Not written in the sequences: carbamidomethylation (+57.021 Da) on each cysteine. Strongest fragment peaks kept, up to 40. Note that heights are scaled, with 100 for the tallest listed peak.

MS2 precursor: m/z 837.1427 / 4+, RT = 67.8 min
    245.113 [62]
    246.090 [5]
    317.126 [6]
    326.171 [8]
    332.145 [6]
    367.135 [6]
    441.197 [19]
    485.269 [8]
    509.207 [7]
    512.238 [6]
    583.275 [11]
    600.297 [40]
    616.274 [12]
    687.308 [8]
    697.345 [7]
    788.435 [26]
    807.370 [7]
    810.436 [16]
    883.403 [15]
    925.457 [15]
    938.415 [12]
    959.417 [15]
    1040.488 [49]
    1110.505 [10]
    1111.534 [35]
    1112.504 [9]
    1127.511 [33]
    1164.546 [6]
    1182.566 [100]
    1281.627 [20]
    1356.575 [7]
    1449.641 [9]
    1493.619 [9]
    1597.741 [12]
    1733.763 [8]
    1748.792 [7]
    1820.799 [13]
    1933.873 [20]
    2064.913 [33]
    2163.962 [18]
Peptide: KVEQDPLDDAAVMNALAAHNDPASNAAHFSPE
Estimated confidence: secure, 99%
Modified residues: none
Molecular formula: C142H217N41O51S
Intensity explained: 84%
Cleavages seen: 19 of 31
Protein's organism: Sordaria macrospora
Precursor neutral mass: 3344.542 Da
Residues the ladder does not order: K1-Q4, N14-A15, L16-A18, N20-D21, P22-A23, S24-A26, H28-F29, P31-E32
Peak labels: 245.113 [y2]; 332.145 [y3]; 616.274 [y5]; 687.308 [y6]; 959.417 [y9]; 1127.511 [y11]; 1356.575 [y13]; 1493.619 [y14]; 1748.792 [y17]; 1933.873 [y19]; 2064.913 [y20]; 2163.962 [y21]; 485.269 [b4]; 600.297 [b5]; 697.345 [b6]; 810.436 [b7]; 925.457 [b8]; 1040.488 [b9]; 1111.534 [b10]; 1182.566 [b11]; 1281.627 [b12]; 1597.741 [b15]; 583.275 [b5-NH3]; 512.238 [b9-NH3(2+)]; 1164.546 [b11-H2O]; 246.090 [internal MN]; 317.126 [internal MNA]; 326.171 [internal DPL]; 367.135 [internal HND]; 441.197 [internal DPLD]

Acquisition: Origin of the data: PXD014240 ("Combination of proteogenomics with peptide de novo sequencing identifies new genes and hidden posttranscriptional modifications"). The sample material stems from Sordaria macrospora. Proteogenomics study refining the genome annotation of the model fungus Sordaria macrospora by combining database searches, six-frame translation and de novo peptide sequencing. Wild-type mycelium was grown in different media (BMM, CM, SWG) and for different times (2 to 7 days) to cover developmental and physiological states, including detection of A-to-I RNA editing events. Conditions of this sample: strain: R19027 (wild type); genotype: wild type; genome: PRJNA391581; material: mycelium; time: 7 days; medium: BMM liquid medium; method: trypsin digestion, pH 8. Peptides were generated by digestion with trypsin.